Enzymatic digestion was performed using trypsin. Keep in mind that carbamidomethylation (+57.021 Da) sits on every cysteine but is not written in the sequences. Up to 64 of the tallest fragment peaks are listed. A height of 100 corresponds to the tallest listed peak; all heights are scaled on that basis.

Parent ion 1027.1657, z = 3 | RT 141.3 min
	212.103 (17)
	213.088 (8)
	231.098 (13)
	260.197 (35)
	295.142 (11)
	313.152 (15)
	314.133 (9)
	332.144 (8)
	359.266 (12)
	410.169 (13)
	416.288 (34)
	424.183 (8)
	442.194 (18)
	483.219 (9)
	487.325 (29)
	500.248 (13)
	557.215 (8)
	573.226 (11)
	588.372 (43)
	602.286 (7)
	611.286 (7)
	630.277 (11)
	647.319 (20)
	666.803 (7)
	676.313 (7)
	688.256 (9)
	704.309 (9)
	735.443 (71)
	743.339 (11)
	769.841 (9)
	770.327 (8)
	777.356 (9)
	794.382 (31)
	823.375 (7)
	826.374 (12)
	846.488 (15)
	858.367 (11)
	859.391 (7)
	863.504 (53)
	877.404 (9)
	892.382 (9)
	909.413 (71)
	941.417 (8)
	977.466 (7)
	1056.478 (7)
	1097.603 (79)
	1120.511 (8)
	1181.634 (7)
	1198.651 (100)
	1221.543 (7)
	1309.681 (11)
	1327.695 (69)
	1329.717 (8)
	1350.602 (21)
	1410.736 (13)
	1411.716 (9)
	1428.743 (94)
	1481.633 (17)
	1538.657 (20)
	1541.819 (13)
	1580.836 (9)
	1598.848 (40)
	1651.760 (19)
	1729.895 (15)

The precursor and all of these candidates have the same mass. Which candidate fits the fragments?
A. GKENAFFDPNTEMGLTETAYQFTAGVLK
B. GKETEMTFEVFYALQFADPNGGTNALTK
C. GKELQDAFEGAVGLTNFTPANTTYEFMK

Choice A (GKENAFFDPNTEMGLTETAYQFTAGVLK).

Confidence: 0.99
Ions assigned: internal-PN at 212.103, internal-DP at 213.088, internal-TE at 231.098, y2 at 260.197, internal-PNT-H2O at 295.142, internal-PNT at 313.152, internal-TET at 332.144, y3 at 359.266, internal-FFD at 410.169, y4 at 416.288, internal-PNTE at 442.194, b5-NH3 at 483.219, y5 at 487.325, b5 at 500.248, y6 at 588.372, b11(2+) at 611.286, b6 at 647.319, b12-H2O(2+) at 666.803, y7 at 735.443, b14(2+) at 769.841, b7-NH3 at 777.356, b7 at 794.382, b15(2+) at 826.374, y8 at 863.504, b8-NH3 at 892.382, b8 at 909.413, b17(2+) at 941.417, y10 at 1097.603, b10 at 1120.511, y11-NH3 at 1181.634, y11 at 1198.651, b11 at 1221.543, y12-H2O at 1309.681, y12 at 1327.695, b12 at 1350.602, y13-H2O at 1410.736, y13-NH3 at 1411.716, y13 at 1428.743, b13 at 1481.633, b14 at 1538.657, y14 at 1541.819, y15-H2O at 1580.836, y15 at 1598.848, b15 at 1651.760, y16 at 1729.895